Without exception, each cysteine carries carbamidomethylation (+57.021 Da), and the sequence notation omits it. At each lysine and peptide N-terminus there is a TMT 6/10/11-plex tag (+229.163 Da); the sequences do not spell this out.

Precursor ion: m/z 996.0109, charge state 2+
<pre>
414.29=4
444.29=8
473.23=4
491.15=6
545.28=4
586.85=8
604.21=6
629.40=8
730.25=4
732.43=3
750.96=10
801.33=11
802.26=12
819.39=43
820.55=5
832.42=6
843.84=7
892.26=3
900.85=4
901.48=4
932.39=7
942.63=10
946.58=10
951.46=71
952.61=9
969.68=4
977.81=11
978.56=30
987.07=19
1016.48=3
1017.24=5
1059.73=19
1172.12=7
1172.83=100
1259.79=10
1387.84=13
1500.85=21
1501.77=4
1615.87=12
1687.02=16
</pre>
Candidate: DVTGTENLISQLDANTA (very strong, 99%)
Elemental formula: C80[13C]4H140N21[15N]O33
Theoretical neutral mass: 1990.0058 Da
Share of listed intensity explained: 61%
Cleavages seen: 11 of 16
Precursor neutral mass: 1990.007 Da
Stretches of unproven order: D1-V2, G4-E6, N15-A17
Peaks accounted for:
m/z 491.15: y5
m/z 604.21: y6
m/z 732.43: y7
m/z 819.39: y8
m/z 932.39: y9
m/z 444.29: b2
m/z 545.28: b3
m/z 832.42: b6
m/z 946.58: b7
m/z 1059.73: b8
m/z 1172.83: b9
m/z 1259.79: b10
m/z 1387.84: b11
m/z 1500.85: b12
m/z 1615.87: b13
m/z 1687.02: b14
m/z 473.23: y5-H2O
m/z 801.33: y8-H2O
m/z 987.07: prec-H2O^2+
m/z 820.55: y8 M+1
m/z 1501.77: b12 M+1

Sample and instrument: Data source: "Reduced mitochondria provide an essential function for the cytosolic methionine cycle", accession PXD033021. Organism: Paratrimastix pyriformis. Protease: trypsin. The mass spectrometer used was Orbitrap Fusion, with CID as the fragmentation method. Low-resolution MS/MS; allow 0.5 m/z on fragment masses.